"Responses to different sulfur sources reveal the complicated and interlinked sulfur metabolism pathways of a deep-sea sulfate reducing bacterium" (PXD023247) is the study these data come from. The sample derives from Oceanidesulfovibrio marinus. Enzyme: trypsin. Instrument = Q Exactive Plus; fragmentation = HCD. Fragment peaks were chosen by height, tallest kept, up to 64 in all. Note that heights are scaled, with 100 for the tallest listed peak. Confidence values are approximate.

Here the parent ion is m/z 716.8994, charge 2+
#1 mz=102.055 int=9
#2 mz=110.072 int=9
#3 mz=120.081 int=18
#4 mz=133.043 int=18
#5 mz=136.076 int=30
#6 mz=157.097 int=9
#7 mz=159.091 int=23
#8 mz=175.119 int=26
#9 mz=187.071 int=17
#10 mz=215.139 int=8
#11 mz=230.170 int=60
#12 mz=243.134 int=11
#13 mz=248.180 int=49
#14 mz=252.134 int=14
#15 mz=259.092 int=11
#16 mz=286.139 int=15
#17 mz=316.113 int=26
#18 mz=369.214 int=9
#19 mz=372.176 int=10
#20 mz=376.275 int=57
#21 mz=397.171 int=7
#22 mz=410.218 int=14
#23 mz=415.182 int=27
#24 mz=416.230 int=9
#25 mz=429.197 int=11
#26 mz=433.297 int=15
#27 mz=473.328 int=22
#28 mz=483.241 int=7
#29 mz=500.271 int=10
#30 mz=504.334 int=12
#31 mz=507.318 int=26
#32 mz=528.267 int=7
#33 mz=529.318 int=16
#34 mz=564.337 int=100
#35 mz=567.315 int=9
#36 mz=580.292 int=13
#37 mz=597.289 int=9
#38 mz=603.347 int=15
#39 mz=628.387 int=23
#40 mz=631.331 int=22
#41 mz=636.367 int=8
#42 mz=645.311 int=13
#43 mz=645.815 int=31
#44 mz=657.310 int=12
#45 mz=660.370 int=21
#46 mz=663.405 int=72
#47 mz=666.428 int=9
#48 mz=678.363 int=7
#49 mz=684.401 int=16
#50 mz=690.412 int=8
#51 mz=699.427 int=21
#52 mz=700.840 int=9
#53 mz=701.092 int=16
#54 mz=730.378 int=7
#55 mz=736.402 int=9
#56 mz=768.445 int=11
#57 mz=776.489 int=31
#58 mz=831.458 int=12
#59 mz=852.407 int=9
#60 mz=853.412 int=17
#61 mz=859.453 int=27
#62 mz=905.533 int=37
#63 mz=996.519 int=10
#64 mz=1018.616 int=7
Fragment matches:
m/z 376.275: y1+ +K(tmt)
m/z 507.318: y2+ +M
m/z 564.337: y3+ +G
m/z 663.405: y4+ +V
m/z 776.489: y5+ +I
m/z 905.533: y6+ +E
m/z 1018.616: y7+ +I
m/z 157.097: b2+ +VG
m/z 286.139: b3+ +E
m/z 415.182: b4+ +E
m/z 528.267: b5+ +I
m/z 657.310: b6+ +E
m/z 397.171: b4-H2O+
m/z 500.271: a5+
m/z 316.113: internal GEE
m/z 372.176: internal EEI
m/z 429.197: internal GEEI
m/z 102.055: immonium E
m/z 230.170: tag ion
Suggested sequence: VGEEIEIVGMK(tmt)
How sure: 99%
Also possible: none
Modifications: a TMT 6/10/11-plex tag on K11 | Error: -0.3 ppm | Matched intensity: 44% | Measured neutral mass: 1431.784 Da